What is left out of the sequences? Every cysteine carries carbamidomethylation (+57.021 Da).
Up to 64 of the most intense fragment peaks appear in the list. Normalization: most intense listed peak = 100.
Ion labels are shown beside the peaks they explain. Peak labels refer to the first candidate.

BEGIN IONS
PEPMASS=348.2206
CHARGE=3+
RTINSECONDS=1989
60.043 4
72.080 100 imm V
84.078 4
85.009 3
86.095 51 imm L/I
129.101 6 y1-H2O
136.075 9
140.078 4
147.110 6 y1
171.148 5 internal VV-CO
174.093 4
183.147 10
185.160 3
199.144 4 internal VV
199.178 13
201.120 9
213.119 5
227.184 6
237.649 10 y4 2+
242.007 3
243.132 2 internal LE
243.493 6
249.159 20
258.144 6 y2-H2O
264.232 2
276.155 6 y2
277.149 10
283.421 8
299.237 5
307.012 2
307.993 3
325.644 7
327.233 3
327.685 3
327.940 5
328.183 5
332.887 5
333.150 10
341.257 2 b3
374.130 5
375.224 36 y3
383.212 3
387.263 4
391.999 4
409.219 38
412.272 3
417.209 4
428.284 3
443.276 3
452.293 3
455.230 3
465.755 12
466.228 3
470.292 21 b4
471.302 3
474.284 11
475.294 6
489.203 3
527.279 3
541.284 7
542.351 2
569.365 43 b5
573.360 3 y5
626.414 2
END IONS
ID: KVLEVVVEK (prob. 99%)
Elemental formula: C48H87N11O14
Monoisotopic mass: 1041.6434 Da
Matched intensity: 50%
Observed mass: 1041.640 Da
Residues the ladder does not order: K1-L3

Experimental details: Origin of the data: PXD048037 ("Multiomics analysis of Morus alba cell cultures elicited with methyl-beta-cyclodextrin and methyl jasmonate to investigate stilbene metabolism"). The biological material was derived from Morus alba. Conditions of this sample: material: suspension culture cells; extract: total protein, phenol extraction, tryptic digest; time: 72 h. Enzyme used for proteolysis: trypsin. Run on 6550 iFunnel Q-TOF LC/MS, fragmented with CID.